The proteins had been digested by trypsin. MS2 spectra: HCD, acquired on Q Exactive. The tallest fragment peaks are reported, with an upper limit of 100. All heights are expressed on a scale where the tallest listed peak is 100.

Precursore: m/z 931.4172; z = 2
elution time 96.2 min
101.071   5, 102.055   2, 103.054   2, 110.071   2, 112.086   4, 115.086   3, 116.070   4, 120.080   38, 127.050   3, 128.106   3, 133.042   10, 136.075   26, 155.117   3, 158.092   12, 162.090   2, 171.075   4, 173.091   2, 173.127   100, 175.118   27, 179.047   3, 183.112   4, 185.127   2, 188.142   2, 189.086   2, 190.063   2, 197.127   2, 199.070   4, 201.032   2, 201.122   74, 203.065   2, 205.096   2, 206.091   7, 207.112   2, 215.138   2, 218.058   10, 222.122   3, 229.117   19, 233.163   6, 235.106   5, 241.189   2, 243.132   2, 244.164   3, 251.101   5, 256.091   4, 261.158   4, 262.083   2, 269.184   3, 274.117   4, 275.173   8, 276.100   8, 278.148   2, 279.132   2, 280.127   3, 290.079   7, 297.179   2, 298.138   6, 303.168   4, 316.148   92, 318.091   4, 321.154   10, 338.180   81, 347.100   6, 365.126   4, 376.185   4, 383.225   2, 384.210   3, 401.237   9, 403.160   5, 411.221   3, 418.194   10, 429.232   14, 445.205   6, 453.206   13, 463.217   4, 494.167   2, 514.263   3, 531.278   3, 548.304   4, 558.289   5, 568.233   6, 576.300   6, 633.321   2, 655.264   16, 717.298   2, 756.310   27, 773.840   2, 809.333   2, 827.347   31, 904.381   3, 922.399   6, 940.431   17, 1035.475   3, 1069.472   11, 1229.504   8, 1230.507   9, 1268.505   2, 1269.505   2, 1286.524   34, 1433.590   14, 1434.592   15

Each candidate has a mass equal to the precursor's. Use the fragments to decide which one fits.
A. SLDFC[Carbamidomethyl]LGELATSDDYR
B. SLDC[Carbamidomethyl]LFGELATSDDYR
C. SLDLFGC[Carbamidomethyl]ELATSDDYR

C fits best. Matched b and y ions per candidate: 15 for A, 14 for B and 21 for C.

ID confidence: 99%
Fragment matches:
ion	m/z
y1	175.118
y2	338.180
y3	453.206
y4	568.233
y5	655.264
y6	756.310
y7	827.347
y8	940.431
y9	1069.472
y10	1229.504
y11	1286.524
y12	1433.590
y12(2+)	717.298
y13(2+)	773.840
b2	201.122
b3	316.148
b4	429.232
b5	576.300
b6	633.321
b8	922.399
b9	1035.475
y1-NH3	158.092
y2-NH3	321.154
y7-H2O	809.333
y11-H2O	1268.505
y11-NH3	1269.505
b2-H2O	183.112
b3-H2O	298.138
b4-H2O	411.221
b5-H2O	558.289
b8-H2O	904.381
a2	173.127
a4	401.237
a5	548.304
internal TS-H2O	171.075
internal AT	173.091
internal LA	185.127
internal TS	189.086
internal GC[Carbamidomethyl]-CO	190.063
internal SD	203.065
internal FG	205.096
internal EL-CO	215.138
internal GC[Carbamidomethyl]	218.058
internal LD	229.117
internal LF-CO	233.163
internal EL	243.132
internal LF	261.158
internal C[Carbamidomethyl]E-CO	262.083
internal C[Carbamidomethyl]E	290.079
internal SDD	318.091
internal GC[Carbamidomethyl]E	347.100
internal FGC[Carbamidomethyl]	365.126
internal DLF	376.185
internal C[Carbamidomethyl]EL	403.160
internal FGC[Carbamidomethyl]E	494.167
immonium E	102.055
immonium R-NH3	112.086
immonium F	120.080
immonium C(cam)	133.042
immonium Y	136.075
y10 13C	1230.507
y12 13C	1434.592